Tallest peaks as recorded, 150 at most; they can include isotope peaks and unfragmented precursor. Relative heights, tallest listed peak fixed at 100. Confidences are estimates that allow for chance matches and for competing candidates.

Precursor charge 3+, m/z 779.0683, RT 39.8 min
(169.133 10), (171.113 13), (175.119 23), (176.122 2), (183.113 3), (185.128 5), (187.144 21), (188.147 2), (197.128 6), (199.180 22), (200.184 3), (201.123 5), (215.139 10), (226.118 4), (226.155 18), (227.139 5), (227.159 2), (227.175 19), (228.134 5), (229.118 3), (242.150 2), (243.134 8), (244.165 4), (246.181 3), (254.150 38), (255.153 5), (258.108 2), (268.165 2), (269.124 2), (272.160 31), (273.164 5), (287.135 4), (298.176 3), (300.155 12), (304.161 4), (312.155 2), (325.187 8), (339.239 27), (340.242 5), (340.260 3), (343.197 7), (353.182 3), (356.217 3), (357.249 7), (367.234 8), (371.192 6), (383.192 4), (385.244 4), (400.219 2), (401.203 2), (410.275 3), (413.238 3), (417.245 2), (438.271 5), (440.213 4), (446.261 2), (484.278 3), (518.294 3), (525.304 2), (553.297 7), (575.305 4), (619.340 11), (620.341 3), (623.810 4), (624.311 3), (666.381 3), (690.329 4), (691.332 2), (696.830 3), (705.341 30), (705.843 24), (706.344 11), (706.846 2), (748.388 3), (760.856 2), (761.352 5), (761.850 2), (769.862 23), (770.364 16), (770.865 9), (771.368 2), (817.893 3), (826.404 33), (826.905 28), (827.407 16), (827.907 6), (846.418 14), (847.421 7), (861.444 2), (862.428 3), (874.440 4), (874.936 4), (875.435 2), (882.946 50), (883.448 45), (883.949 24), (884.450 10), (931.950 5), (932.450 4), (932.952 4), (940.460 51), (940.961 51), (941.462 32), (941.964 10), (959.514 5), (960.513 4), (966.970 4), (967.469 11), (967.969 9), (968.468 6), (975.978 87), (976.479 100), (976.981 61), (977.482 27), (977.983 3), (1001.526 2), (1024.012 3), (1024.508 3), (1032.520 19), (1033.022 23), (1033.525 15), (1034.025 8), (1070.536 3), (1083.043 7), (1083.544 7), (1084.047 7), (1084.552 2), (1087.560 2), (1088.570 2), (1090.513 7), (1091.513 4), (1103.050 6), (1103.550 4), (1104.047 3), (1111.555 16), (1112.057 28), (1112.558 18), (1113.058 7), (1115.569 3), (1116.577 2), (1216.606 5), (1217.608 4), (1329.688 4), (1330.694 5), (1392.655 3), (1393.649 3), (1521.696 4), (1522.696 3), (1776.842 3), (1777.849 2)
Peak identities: 175.119: y1 +R, 304.161: y2 +E, 417.245: y3 +I, 518.294: y4 +T, 619.340: y5 +T, 748.388: y6 +E, 862.428: y7 +N, 1090.513: y9 +NN, 623.810: y10^2 +R, 705.341: y11^2 +Y, 769.862: y12^2 +E, 826.404: y13^2 +I, 882.946: y14^2 +L, 940.460: y15^2 +D, 975.978: y16^2 +A, 1032.520: y17^2 +I, 1083.043: y18^2 +T, 1111.555: y19^2 +G, 171.113: b2 +LG, 272.160: b3 +T, 385.244: b4 +I, 287.135: y2-NH3, 400.219: y3-NH3, 1392.655: y11-NH3, 696.830: y11-NH3^2, 1521.696: y12-NH3, 760.856: y12-H2O^2, 761.352: y12-NH3^2, 817.893: y13-NH3^2, 874.440: y14-NH3^2, 931.950: y15-NH3^2, 966.970: y16-H2O^2, 967.469: y16-NH3^2, 1024.012: y17-NH3^2, 1103.050: y19-NH3^2, 254.150: b3-H2O, 367.234: b4-H2O, 438.271: b5-H2O, 553.297: b6-H2O, 666.381: b7-H2O, 244.165: a3, 357.249: a4, 185.128: IA internal, 187.144: TI-CO internal, 197.128: TI-H2O internal, 199.180: LI-CO internal, 201.123: DL-CO internal, 215.139: TI internal, 227.175: LI internal, 229.118: DL internal, 243.134: IE internal, 300.155: IAD internal, 343.197: GTIA internal, 356.217: LIE internal, 401.203: TIAD internal, 413.238: IADL internal, 176.122: y1+i, 188.147: TI-CO internal+i, 200.184: LI-CO internal+i, 255.153: b3-H2O+i, 273.164: b3+i, 620.341: y5+i, 624.311: y10^2+i, 705.843: y11^2+i, 706.344: y11^2+2i, 706.846: y11^2+3i, 761.850: y12-NH3^2+i, 770.364: y12^2+i, 770.865: y12^2+2i, 771.368: y12^2+3i, 826.905: y13^2+i, 827.407: y13^2+2i, 827.907: y13^2+3i, 874.936: y14-NH3^2+i, 875.435: y14-NH3^2+2i, 883.448: y14^2+i, 883.949: y14^2+2i, 884.450: y14^2+3i, 932.450: y15-NH3^2+i, 932.952: y15-NH3^2+2i, 940.961: y15^2+i, 941.462: y15^2+2i, 941.964: y15^2+3i, 967.969: y16-NH3^2+i, 968.468: y16-NH3^2+2i, 976.479: y16^2+i, 976.981: y16^2+2i, 977.482: y16^2+3i, 1024.508: y17-NH3^2+i, 1033.022: y17^2+i, 1033.525: y17^2+2i, 1034.025: y17^2+3i, 1083.544: y18^2+i, 1084.047: y18^2+2i, 1084.552: y18^2+3i, 1091.513: y9+i, 1103.550: y19-NH3^2+i, 1104.047: y19-NH3^2+2i, 1112.057: y19^2+i, 1112.558: y19^2+2i, 1113.058: y19^2+3i, 1393.649: y11-NH3+i, 1522.696: y12-NH3+i
Candidate sequences:
  LGTIADLIEYRNNNETTIER, 99%
PTMs: none
Chemical formula: C99H163N29O36
Monoisotopic mass: 2334.1816 Da
Precursor mass error: +0.6 ppm
Bond coverage: 18 of 19
From protein: 3,4-dihydroxy-2-butanone 4-phosphate synthase (ribBA, B6EI98)
Residues: 189-208
Species: Aliivibrio salmonicida
Measured neutral mass: 2334.183 Da

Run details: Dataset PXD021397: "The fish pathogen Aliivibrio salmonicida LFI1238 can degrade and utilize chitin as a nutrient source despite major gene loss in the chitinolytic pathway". Species: Aliivibrio salmonicida LFI1238. Recorded for this sample: strain: LFI1238; medium: minimal medium with 1% beta-chitin as sole carbon source; time: mid-exponential phase. Proteins were digested with trypsin. Recorded with HCD fragmentation (instrument: Q Exactive).